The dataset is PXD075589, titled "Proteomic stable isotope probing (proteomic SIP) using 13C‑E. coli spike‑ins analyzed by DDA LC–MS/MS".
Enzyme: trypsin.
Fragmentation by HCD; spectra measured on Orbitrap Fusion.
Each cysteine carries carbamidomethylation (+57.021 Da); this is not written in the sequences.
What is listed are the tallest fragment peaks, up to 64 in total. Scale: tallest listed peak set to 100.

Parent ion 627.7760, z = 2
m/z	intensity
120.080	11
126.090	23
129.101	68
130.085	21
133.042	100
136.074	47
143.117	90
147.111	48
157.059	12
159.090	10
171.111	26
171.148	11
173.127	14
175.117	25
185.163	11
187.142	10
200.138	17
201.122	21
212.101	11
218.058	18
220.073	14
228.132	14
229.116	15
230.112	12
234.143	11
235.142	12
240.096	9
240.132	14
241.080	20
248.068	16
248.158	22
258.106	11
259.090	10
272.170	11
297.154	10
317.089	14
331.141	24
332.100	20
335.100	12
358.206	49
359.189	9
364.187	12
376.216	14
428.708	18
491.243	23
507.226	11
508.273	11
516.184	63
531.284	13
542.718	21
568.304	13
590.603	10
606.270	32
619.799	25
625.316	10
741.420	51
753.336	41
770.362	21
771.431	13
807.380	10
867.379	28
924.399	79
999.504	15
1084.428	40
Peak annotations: 147.111 = y1, 248.158 = y2, 376.216 = y3, 491.243 = y4, 606.270 = y5, 753.336 = y6, 867.379 = y7, 924.399 = y8, 1084.428 = y9, 542.718 = y9++, 171.111 = b2, 331.141 = b3, 129.101 = y1-H2O, 130.085 = y1-NH3, 358.206 = y3-H2O, 359.189 = y3-NH3, 143.117 = a2, 332.100 = internal CGN, 120.080 = immonium F, 133.042 = immonium C(cam)
Peptide candidates:
  GLCGNFDDQTK	near certain, 99%
Modifications: only the fixed ones
Molecular formula: C51H79N15O20S
Precursor mass error: +2.2 ppm
Explained intensity: 51%
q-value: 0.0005
Order not fixed by the main ion series: G1-L2